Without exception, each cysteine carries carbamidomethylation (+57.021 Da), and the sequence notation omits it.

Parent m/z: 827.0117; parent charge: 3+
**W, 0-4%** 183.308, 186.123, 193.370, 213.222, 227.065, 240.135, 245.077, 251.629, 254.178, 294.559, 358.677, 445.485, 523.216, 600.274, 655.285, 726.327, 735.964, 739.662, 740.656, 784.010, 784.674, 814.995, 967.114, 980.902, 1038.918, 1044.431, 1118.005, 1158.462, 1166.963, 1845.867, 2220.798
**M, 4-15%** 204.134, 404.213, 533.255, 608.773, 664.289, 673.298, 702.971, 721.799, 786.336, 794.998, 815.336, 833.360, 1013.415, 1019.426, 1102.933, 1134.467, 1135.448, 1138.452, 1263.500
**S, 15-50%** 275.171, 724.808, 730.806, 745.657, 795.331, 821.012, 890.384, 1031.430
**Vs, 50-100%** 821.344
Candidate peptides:
1. EDEKEREDGKEDEGGNEEEAGK	90%
Mass error: -5.4 ppm; Backbone bonds with an ion: 12 of 21; Protein match: High mobility group nucleosome-binding domain-containing protein 5 (HMGN5, P82970); Protein positions: 230-251; Stretches of unproven order: E1-D2, E3-D8, G9-K10, G15-E17
Peak annotations: 204.13: y2, 275.17: y3, 404.21: y4, 533.26: y5, 833.36: y8, 890.38: y9, 1019.43: y10, 1263.50: y12, 724.81: y14^2, 745.66: y20^3, 245.08: b2, 1031.43: b8, 608.77: b10^2, 673.30: b11^2, 730.81: b12^2, 795.33: b13^2, 1102.93: b19^2, 1138.45: b20^2, 1166.96: b21^2, 186.12: y2-H2O, 980.90: y18-NH3^2, 227.07: b2-H2O, 1013.42: b8-H2O, 664.29: b11-H2O^2, 721.80: b12-H2O^2, 815.34: b14-NH3^2, 1158.46: b21-NH3^2, 821.01: precursor-H2O^3, 821.34: precursor-NH3^3

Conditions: Biological source: Homo sapiens. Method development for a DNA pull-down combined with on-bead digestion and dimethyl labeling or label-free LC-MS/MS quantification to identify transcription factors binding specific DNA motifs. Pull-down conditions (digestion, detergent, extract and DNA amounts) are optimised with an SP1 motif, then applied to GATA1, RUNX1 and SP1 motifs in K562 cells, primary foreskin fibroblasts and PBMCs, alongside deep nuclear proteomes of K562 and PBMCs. Enzymatic digestion was performed using trypsin. Fragmentation | HCD.